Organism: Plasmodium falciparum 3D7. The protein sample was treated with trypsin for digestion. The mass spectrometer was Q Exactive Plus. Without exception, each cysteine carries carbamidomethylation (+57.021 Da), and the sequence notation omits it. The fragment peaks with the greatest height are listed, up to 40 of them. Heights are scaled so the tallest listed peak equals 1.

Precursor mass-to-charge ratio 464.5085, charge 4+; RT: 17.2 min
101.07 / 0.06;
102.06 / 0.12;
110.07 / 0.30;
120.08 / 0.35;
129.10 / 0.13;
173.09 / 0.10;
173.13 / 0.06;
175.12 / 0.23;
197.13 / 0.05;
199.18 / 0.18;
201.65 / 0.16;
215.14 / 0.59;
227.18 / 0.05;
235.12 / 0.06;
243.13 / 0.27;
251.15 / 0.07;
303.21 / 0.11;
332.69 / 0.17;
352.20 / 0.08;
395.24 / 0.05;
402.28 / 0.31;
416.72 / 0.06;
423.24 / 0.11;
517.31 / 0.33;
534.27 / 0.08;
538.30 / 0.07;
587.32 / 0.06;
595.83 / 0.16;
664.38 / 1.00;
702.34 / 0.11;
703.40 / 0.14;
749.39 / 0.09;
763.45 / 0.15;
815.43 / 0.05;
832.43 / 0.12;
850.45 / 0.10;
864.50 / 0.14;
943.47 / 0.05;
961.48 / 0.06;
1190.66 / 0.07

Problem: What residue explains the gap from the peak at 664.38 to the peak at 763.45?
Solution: The peaks are 99.07 apart, matching valine (V) with residue mass 99.07.

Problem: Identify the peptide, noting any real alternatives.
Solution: LEATLHPTQTVFDVKR
ID confidence: 99%

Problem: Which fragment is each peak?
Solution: 175.12 y1 +R | 303.21 y2 +K | 402.28 y3 +V | 201.65 y3(2+) | 517.31 y4 +D | 664.38 y5 +F | 332.69 y5(2+) | 763.45 y6 +V | 864.50 y7 +T | 1190.66 y10 +PTQ | 595.83 y10(2+) | 538.30 y14(3+) | 243.13 b2 +LE | 587.32 b11-H2O(2+) | 832.43 b15-NH3(2+) | 215.14 a2 | 173.09 int. AT | 235.12 int. HP | 251.15 int. LH | 352.20 int. TLH | 423.24 int. ATLH | 101.07 Imm-Q | 102.06 Imm-E | 110.07 Imm-H | 120.08 Imm-F

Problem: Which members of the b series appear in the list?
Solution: b2.

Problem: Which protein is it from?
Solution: Endoplasmic reticulum chaperone BIP (PF3D7_0917900, Q8I2X4), residues 81 to 96.

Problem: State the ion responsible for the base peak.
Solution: m/z 664.38 = y5; the last 5 residues (FDVKR), charge 1+.